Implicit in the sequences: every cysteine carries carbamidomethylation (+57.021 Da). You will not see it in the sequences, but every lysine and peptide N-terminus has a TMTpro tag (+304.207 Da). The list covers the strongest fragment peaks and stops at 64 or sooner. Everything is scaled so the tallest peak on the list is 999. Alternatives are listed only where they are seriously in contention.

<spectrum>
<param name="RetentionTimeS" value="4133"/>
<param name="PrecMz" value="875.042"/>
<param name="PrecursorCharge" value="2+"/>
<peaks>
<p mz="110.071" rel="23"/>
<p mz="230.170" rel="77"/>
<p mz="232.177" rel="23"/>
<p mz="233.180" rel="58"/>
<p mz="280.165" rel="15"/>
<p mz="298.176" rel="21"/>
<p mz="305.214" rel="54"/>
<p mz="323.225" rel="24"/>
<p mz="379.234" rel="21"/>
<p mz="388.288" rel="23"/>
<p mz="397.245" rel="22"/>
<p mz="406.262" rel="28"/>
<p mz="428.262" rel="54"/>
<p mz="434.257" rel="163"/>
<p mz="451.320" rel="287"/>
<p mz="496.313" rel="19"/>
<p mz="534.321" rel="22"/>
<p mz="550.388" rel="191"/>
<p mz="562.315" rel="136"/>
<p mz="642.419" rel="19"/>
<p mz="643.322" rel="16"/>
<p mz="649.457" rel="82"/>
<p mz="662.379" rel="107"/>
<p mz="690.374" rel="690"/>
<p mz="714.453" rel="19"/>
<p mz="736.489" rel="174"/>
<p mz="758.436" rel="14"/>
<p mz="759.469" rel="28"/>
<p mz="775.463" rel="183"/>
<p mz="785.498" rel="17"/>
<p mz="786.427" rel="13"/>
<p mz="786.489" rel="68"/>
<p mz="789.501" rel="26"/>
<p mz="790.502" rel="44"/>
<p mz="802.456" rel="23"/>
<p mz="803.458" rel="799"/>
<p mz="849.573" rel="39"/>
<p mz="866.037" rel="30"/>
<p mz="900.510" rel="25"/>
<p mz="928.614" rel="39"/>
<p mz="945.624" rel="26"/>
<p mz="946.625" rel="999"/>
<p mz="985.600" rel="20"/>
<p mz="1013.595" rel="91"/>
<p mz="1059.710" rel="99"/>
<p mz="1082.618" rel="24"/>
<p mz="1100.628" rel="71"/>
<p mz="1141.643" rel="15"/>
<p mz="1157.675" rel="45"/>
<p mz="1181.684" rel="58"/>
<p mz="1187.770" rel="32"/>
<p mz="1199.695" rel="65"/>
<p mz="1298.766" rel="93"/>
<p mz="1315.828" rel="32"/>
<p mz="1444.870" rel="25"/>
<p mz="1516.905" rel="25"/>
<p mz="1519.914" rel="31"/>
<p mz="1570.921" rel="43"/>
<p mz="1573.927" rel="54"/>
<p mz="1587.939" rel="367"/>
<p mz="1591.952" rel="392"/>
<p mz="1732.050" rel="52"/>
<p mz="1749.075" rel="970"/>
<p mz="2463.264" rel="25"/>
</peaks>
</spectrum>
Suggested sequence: EQQIPLSVVK
Reliability: near certain
Mods: only the fixed ones; Molecular formula: C67[13C]14H139N15[15N]4O22; Matched intensity: 77%; Protein: Voltage-dependent calcium channel subunit alpha-2/delta-3 (Cacna2d3, Q8CFG5); Protein positions: 34-43; Organism: Rattus norvegicus; Precursor neutral mass: 1748.069 Da; Termini: one end was not made by the enzyme
Explained peaks:
280.165,internal PLS-H2O
298.176,internal PLS
305.214,intact tag
397.245,internal PLSV
406.262,a1
434.257,b1
451.320,y1
496.313,internal PLSVV
534.321,a2
550.388,y2
562.315,b2
649.457,y3
662.379,a3
690.374,b3
736.489,y4
775.463,a4
786.427,b4-NH3
803.458,b4
849.573,y5
866.037,parent-H2O++
900.510,b5
928.614,y6-H2O
946.625,y6
985.600,a6
1013.595,b6
1059.710,y7
1082.618,b7-H2O
1100.628,b7
1181.684,b8-H2O
1187.770,y8
1199.695,b8
1298.766,b9
1315.828,y9
1749.075,parent

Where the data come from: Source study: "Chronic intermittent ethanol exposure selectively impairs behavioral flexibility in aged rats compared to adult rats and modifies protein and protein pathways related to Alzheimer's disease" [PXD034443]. Material from Rattus norvegicus was analysed. Recorded for this sample: material: hippocampus; time: aged (70 weeks old at start); tmt mix: ethanol gavage and water gavage rats; fraction: 6. enzyme=trypsin. Which instrument? Q Exactive HF.